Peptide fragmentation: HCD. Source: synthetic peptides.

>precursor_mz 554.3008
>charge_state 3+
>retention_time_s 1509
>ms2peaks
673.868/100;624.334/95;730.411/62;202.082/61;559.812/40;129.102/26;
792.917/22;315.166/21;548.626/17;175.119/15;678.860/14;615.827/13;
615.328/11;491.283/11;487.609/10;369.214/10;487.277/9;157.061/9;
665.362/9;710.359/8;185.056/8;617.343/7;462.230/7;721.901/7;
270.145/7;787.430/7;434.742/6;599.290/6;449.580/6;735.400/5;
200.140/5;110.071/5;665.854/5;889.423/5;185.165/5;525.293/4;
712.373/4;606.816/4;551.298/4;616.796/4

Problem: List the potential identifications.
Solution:
1. SNLVEHLRIHTGER (prob. 0.99)

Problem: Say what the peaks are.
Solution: 110.071 H immonium, 175.119 y1, 185.056 b2-NH3, 202.082 b2, 315.166 b3, 434.742 y7^2, 449.580 y11^3, 462.230 y4, 487.277 y12^3, 487.609 y12^3 M+1, 491.283 y8^2, 525.293 y13^3, 548.626 p-NH3^3, 551.298 y9-NH3^2, 559.812 y9^2, 599.290 y5, 615.328 y10-H2O^2, 615.827 y10-NH3^2, 624.334 y10^2, 673.868 y11^2, 712.373 y6, 721.901 y12-NH3^2, 730.411 y12^2, 787.430 y13^2